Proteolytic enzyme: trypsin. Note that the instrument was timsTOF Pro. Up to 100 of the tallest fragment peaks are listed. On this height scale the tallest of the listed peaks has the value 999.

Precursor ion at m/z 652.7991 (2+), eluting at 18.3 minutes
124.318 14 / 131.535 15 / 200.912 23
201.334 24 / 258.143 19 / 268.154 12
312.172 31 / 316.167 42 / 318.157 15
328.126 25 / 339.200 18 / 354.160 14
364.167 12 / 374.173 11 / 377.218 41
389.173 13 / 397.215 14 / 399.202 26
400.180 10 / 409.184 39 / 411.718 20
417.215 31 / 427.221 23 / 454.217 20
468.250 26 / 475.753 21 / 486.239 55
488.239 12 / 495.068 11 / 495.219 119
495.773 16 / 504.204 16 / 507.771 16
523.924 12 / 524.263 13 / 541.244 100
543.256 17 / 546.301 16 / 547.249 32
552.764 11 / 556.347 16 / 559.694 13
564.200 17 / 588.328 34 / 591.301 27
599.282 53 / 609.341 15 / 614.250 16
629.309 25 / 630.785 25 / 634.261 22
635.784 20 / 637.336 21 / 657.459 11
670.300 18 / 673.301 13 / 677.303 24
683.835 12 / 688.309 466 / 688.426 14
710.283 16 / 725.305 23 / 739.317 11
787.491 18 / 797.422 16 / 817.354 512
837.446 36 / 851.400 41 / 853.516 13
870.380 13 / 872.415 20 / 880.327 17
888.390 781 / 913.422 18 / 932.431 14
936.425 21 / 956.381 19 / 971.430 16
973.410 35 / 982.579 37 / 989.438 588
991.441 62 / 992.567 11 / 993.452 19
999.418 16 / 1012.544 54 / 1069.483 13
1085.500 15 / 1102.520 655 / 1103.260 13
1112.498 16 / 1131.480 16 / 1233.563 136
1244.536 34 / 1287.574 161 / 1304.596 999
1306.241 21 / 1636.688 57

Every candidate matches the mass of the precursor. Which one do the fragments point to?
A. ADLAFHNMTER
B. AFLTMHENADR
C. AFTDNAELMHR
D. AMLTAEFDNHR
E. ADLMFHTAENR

Best fit: D

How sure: confident
Interpreted peaks: 312.172: y2, 541.244: y4, 688.309: y5, 817.354: y6, 409.184: y6²⁺, 888.390: y7, 989.438: y8, 495.219: y8²⁺, 1102.520: y9, 1233.563: y10, 316.167: b3, 417.215: b4, 670.300: y5-H2O, 400.180: y6-H2O²⁺, 870.380: y7-H2O, 971.430: y8-H2O, 1085.500: y9-NH3, 543.256: y9-NH3²⁺, 399.202: b4-H2O, 599.282: b6-H2O, 1304.596: prec